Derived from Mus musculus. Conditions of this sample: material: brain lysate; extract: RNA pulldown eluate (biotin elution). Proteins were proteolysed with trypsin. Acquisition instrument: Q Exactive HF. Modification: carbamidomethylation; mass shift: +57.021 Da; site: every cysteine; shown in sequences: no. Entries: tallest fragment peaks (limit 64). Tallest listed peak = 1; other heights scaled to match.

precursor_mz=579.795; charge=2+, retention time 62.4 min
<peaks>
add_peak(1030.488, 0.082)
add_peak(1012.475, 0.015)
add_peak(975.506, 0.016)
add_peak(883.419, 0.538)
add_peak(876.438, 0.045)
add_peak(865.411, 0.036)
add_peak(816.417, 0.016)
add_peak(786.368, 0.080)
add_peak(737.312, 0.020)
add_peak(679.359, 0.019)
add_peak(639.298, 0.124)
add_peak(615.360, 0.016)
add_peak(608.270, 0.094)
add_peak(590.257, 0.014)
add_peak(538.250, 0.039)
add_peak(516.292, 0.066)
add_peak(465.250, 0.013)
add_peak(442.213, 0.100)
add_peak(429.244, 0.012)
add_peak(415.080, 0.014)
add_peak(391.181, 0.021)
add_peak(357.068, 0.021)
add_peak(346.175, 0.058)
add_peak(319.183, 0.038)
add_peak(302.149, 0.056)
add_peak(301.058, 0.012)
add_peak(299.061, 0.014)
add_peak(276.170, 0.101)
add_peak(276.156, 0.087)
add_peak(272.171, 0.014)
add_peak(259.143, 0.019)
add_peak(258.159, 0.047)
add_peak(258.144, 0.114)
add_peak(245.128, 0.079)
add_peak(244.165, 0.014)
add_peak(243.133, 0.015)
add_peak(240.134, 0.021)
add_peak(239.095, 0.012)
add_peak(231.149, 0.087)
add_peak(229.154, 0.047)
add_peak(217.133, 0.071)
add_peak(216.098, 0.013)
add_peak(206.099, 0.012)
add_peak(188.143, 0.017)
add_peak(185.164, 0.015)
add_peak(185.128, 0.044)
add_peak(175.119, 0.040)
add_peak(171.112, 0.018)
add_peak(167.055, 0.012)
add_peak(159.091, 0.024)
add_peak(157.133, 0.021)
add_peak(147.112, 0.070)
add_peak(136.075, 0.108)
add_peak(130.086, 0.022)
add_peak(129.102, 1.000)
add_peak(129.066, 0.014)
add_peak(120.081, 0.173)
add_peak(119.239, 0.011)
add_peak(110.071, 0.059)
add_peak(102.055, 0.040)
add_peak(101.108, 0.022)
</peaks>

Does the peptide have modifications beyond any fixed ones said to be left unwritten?
Modifications to report: none.

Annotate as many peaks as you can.
ion	m/z
a1+	101.11
imm E	102.06
imm F	120.08
y1-H2O+	129.10
y1-NH3+	130.09
y1+	147.11
internal-FP-CO	217.13
internal-FP	245.13
y2-H2O+	258.14
b2-H2O+	258.16
b2-NH3+	259.14
y2+	276.16
b2+	276.17
internal-PFT	346.18
y3+	391.18
y4+	538.25
internal-PFTFD	608.27
y5+	639.30
internal-PFTFDE	737.31
y6+	786.37
b8+	1012.48
y8+	1030.49

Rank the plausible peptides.
KFPFTFDEK (very high)

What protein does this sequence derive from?
Unconventional myosin-Va (Myo5a, Q99104), residues 667 to 675.